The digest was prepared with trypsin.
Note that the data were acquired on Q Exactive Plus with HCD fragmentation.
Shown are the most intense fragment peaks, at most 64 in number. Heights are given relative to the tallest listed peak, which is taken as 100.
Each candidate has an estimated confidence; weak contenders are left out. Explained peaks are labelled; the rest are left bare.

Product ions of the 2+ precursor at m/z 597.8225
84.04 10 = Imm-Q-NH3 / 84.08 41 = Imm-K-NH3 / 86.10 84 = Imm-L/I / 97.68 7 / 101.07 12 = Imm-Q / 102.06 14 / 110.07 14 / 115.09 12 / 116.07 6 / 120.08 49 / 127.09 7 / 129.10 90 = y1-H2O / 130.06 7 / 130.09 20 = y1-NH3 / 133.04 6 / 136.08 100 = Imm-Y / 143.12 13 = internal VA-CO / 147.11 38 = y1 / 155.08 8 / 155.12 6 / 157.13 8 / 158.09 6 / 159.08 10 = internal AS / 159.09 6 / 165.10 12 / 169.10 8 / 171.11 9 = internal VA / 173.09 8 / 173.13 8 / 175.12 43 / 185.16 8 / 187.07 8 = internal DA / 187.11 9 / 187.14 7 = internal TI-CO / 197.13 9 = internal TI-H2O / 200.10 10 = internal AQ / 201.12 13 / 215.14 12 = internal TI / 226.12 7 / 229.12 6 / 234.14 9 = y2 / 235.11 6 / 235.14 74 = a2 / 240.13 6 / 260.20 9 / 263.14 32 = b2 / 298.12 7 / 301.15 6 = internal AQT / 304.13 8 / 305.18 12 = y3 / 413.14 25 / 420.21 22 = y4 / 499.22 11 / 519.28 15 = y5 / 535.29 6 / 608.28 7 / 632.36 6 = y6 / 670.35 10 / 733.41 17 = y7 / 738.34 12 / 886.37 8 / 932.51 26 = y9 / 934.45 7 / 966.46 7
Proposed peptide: YVAQTIVDASK 0.99
Mods: none
Molecular formula: C53H87N13O18
Calculated monoisotopic mass: 1193.6292 Da
Matched intensity: 63%
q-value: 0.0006
Neutral mass: 1193.630 Da